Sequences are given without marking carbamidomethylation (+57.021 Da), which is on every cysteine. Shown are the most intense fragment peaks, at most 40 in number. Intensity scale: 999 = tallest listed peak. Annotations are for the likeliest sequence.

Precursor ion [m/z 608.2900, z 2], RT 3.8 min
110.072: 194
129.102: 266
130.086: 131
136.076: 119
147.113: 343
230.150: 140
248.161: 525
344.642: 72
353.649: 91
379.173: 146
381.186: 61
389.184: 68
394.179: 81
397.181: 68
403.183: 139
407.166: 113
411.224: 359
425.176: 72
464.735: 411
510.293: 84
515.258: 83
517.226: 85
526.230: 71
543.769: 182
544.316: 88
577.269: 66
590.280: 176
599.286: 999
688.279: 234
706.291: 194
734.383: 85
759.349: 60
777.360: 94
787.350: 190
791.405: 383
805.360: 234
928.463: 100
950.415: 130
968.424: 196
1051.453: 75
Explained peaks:
mz,ion
599.286,precursor-H2O++
248.161,y2+
464.735,y8++
791.405,y7+
411.224,y3+
147.113,y1+
129.102,y1-H2O+
688.279,b7-H2O+
805.360,b8+
968.424,b9+
110.072,H immonium
706.291,b7+
787.350,b8-H2O+
543.769,y10++
230.150,y2-H2O+
403.183,b8++
130.086,y1-NH3+
950.415,b9-H2O+
136.076,Y immonium
407.166,b4-H2O+
928.463,y8+
777.360,a8+
353.649,b7++
734.383,y6+
510.293,y4+
515.258,y9++
394.179,b8-H2O++
1051.453,b10-H2O+
344.642,b7-H2O++
425.176,b4+
526.230,b10-H2O++
397.181,a4+
381.186,int(GSHV)
Peptide call: EGTHGSHVYTK (prob. 99%)
Elemental formula: C52H78N16O18 | Monoisotopic mass: 1214.5680 Da | Explained intensity: 90% | Backbone bonds with an ion: 9 of 10 | Protein: Pregnancy zone protein (PZP, P20742) | Location: 1143-1153 | Neutral mass: 1214.565 Da | Order not shown by the fragments: S6-H7

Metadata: The sample analysed here came from Homo sapiens. The sample: material: blood plasma; clinical group: obesity; extract: undepleted plasma digest. The proteins were cleaved with trypsin. Fragmentation method: HCD.